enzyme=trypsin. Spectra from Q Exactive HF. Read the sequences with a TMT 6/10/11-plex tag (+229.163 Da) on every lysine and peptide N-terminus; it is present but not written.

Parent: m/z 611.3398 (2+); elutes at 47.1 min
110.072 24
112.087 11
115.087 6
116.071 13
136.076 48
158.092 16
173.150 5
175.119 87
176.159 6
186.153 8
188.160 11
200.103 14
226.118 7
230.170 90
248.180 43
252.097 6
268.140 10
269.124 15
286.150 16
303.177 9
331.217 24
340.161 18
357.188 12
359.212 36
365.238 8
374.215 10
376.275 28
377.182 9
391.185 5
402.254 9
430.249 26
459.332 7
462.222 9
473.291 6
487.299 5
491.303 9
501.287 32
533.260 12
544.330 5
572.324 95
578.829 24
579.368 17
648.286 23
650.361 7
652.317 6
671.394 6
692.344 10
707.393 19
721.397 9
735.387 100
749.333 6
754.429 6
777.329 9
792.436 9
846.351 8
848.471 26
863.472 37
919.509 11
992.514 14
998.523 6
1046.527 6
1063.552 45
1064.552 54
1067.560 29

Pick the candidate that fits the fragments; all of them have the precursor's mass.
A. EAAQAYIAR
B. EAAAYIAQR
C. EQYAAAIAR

Answer: B, EAAAYIAQR.

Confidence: very high, 99%
Assigned peaks: 175.119 [y1]; 303.177 [y2]; 374.215 [y3]; 487.299 [y4]; 650.361 [y5]; 721.397 [y6]; 792.436 [y7]; 863.472 [y8]; 359.212 [b1]; 430.249 [b2]; 501.287 [b3]; 572.324 [b4]; 735.387 [b5]; 848.471 [b6]; 919.509 [b7]; 158.092 [y1-NH3]; 286.150 [y2-NH3]; 357.188 [y3-NH3]; 331.217 [a1]; 402.254 [a2]; 473.291 [a3]; 544.330 [a4]; 707.393 [a5]; 200.103 [int(AQ)]; 377.182 [int(AAAY)]; 112.087 [imm R-NH3]; 136.076 [imm Y]; 230.170 [cleaved tag]